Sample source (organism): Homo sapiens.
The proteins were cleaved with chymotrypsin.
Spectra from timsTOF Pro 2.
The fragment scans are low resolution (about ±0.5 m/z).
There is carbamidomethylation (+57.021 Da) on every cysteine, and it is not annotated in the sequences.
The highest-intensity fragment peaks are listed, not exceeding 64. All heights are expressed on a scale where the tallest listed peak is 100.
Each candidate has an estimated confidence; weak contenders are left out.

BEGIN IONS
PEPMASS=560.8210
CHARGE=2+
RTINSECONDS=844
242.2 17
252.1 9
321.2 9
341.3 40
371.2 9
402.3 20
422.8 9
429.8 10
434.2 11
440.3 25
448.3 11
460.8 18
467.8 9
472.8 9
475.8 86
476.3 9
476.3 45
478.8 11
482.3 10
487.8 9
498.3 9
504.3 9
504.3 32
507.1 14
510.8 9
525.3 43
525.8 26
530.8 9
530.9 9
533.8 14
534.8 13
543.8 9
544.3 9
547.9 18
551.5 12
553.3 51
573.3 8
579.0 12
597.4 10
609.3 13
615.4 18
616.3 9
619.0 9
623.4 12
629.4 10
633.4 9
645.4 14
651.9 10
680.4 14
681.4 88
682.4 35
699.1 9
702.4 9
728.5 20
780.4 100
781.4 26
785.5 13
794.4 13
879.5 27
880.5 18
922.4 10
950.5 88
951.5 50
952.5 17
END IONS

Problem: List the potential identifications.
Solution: AVAVVKKDSGF
Chance of being right: 99%
Lower-ranked matches: none found

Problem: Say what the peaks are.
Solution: 553.3: y5, 681.4: y6, 780.4: y7, 879.5: y8, 950.5: y9, 475.8: y9²⁺, 525.3: y10²⁺, 242.2: b3, 341.3: b4, 440.3: b5, 682.4: y6 iso1, 781.4: y7 iso1, 951.5: y9 iso1

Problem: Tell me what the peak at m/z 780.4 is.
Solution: The peak at m/z 780.4 is the ion y7, which here means the last 7 residues (VKKDSGF), charge 1+.

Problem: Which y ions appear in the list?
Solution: y5, y6, y7, y8, y9 and y10.